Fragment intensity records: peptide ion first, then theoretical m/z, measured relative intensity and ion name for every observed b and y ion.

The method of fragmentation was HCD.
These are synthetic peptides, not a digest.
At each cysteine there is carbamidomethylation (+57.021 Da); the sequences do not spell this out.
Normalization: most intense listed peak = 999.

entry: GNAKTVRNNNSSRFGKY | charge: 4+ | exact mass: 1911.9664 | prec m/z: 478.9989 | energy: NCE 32
M/Z	Relative	Annotation
844.431	50	y7
835.940	50	y14²⁺
771.892	549	y13²⁺
757.399	70	y6
721.368	110	y12²⁺
670.367	30	y5
619.322	60	y16³⁺
593.784	40	y10²⁺
581.308	999	y15³⁺
578.794	30	b11²⁺
577.971	569	b16³⁺
557.629	729	y14³⁺
536.762	30	y9²⁺
535.279	230	b10²⁺
516.266	40	b14³⁺
514.931	729	y13³⁺
514.266	70	y4
481.248	90	y12³⁺
478.257	90	b9²⁺
472.251	40	b5
467.243	90	b13³⁺
448.225	40	y11³⁺
422.719	40	y7²⁺
421.236	20	b8²⁺
379.203	20	y6²⁺
371.204	20	b4
367.198	20	y3
364.214	20	b7²⁺
310.176	40	y2
257.637	20	y4²⁺
243.109	110	b3
182.081	799	y1
172.072	609	b2
END

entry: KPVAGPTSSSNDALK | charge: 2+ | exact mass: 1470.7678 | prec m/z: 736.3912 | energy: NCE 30
M/Z	Relative	Annotation
1343.680	360	y14
1325.670	370	b14
1246.627	350	y13
1212.585	440	b13
1147.559	829	y12
1141.548	280	b12
1076.522	849	y11
1026.521	50	b11
1019.500	569	y10
922.448	30	y9
912.479	50	b10
825.446	40	b9
821.400	100	y8
738.414	30	b8
734.368	100	y7
672.344	999	y14²⁺
663.338	80	b14²⁺
651.382	80	b7
647.336	60	y6
606.796	170	b13²⁺
574.283	20	y12²⁺
571.278	330	b12²⁺
560.304	20	y5
550.335	10	b6
538.765	20	y11²⁺
510.254	60	y10²⁺
453.282	310	b5
446.261	50	y4
396.261	509	b4
331.234	290	y3
325.223	390	b3
260.197	330	y2
226.155	270	b2
147.113	450	y1
END

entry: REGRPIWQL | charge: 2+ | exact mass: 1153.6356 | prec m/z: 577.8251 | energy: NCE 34
M/Z	Relative	Annotation
998.542	999	y8
869.499	999	y7
512.278	999	b8²⁺
499.274	666	b4
448.248	666	b7²⁺
355.209	333	b6²⁺
286.151	666	b2
260.160	333	y2
132.102	666	y1
END

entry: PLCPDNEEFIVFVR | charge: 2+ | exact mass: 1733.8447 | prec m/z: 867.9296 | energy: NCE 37
M/Z	Relative	Annotation
1637.799	30	y13
1524.715	150	y12
1364.684	999	y11
1267.632	220	y10
1152.605	410	y9
1038.562	180	y8
909.519	300	y7
780.477	290	y6
762.861	20	y12²⁺
682.846	50	y11²⁺
633.408	140	y5
520.324	200	y4
421.256	210	y3
371.175	350	b3
274.187	80	y2
211.144	699	b2
175.119	260	y1
END

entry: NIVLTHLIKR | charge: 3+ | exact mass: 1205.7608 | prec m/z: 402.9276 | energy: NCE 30
M/Z	Relative	Annotation
880.573	100	y7
767.489	599	y6
666.441	385	y5
546.866	43	y9²⁺
529.382	599	y4
490.324	999	y8²⁺
440.790	999	y7²⁺
416.298	414	y3
384.248	999	y6²⁺
333.724	842	y5²⁺
303.214	114	y2
265.195	43	y4²⁺
228.134	200	b2
175.119	442	y1
END

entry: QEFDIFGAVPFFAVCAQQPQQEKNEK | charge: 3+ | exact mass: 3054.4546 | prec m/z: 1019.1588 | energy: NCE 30
M/Z	Relative	Annotation
1657.796	99	y14
1586.759	121	y13
1487.691	241	y12
1327.660	154	y11
1256.623	121	y10
1212.094	461	y21²⁺
1138.560	285	y20²⁺
1128.564	88	y9
1110.049	44	y19²⁺
1074.531	165	y18²⁺
1024.997	999	y17²⁺
1007.483	121	b9
1000.506	911	y8
976.470	33	y16²⁺
903.453	121	y7
829.402	44	y14²⁺
780.356	33	b6
775.394	55	y6
744.349	44	y12²⁺
647.336	121	y5
633.288	110	b5
520.204	230	b4
518.293	176	y4
500.757	33	y8²⁺
405.177	88	b3
390.198	143	y3
258.108	329	b2
147.113	66	y1
END

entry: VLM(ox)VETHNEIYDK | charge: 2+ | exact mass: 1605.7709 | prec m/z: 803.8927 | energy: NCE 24
M/Z	Relative	Annotation
1460.673	200	b12
1394.626	100	y11
1345.646	100	b11
1247.590	400	y10
1182.582	200	b10
1148.522	400	y9
1069.498	200	b9
1019.479	300	y8
918.432	200	y7
781.373	200	y6
754.359	300	y12²⁺
697.816	999	y11²⁺
538.287	100	y4
425.203	400	y3
360.195	400	b3
262.140	200	y2
213.160	200	b2
147.113	200	y1
END

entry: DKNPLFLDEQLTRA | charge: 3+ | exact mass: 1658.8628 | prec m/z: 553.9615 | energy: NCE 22
M/Z	Relative	Annotation
1200.589	100	b10
1092.568	140	y9
1072.531	100	b9
945.500	220	y8
943.488	200	b8
832.416	789	y7
828.461	320	b7
785.915	100	b13²⁺
717.389	420	y6
715.377	999	b6
708.878	130	y12²⁺
657.340	180	b11²⁺
651.856	240	y11²⁺
600.798	190	b10²⁺
588.346	659	y5
568.309	679	b5
546.788	390	y9²⁺
536.769	170	b9²⁺
473.254	410	y8²⁺
472.248	220	b8²⁺
460.288	939	y4
455.225	70	b4
416.712	210	y7²⁺
414.734	240	b7²⁺
359.198	170	y6²⁺
358.172	160	b3
347.204	759	y3
294.677	90	y5²⁺
284.658	60	b5²⁺
246.156	250	y2
244.129	240	b2
END

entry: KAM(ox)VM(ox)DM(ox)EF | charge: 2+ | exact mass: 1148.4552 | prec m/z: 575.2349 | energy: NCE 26
M/Z	Relative	Annotation
984.383	999	b8
950.330	20	y7
855.341	639	b7
803.295	70	y6
708.305	500	b6
704.227	100	y5
593.279	370	b5
557.191	120	y4
492.695	799	b8²⁺
446.243	310	b4
442.164	80	y3
428.174	729	b7²⁺
354.656	170	b6²⁺
347.175	230	b3
295.129	150	y2
200.139	50	b2
166.086	759	y1
END

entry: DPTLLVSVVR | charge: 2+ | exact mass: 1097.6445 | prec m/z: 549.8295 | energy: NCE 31
M/Z	Relative	Annotation
886.572	270	y8
785.524	390	y7
672.440	999	y6
639.371	30	b6
559.356	639	y5
540.303	110	b5
492.316	60	y9²⁺
460.288	320	y4
427.219	110	b4
373.256	40	y3
314.135	290	b3
274.187	20	y2
213.087	110	b2
175.119	70	y1
END

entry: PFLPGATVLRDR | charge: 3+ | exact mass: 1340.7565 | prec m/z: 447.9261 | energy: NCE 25
M/Z	Relative	Annotation
622.859	240	y11²⁺
549.325	420	y10²⁺
492.783	999	y9²⁺
444.257	40	y8²⁺
358.213	100	b3
245.128	370	b2
175.119	60	y1
END

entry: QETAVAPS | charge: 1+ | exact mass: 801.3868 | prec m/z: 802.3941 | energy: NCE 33
M/Z	Relative	Annotation
600.299	287	b6
529.262	655	b5
430.193	999	b4
373.208	149	y4
359.156	459	b3
274.140	276	y3
258.108	907	b2
203.103	586	y2
END

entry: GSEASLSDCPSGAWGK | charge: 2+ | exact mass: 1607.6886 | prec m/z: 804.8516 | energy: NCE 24
M/Z	Relative	Annotation
1405.569	60	b14
1335.600	80	y13
1264.563	370	y12
1219.490	50	b13
1177.531	330	y11
1148.452	10	b12
1064.447	999	y10
977.415	340	y9
907.346	60	b9
862.388	280	y8
747.316	40	b8
732.825	30	y14²⁺
702.357	400	y7
668.304	70	y13²⁺
632.785	40	y12²⁺
632.289	50	b7
605.304	40	y6
589.269	40	y11²⁺
545.257	130	b6
518.272	90	y5
461.251	60	y4
432.173	150	b5
390.214	280	y3
345.140	180	b4
274.103	160	b3
204.134	280	y2
147.113	40	y1
145.061	60	b2
END

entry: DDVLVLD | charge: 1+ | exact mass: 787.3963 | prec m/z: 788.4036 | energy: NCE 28
M/Z	Relative	Annotation
655.366	140	b6
542.282	839	b5
459.281	50	y4
443.214	999	b4
346.197	50	y3
330.130	549	b3
247.129	50	y2
END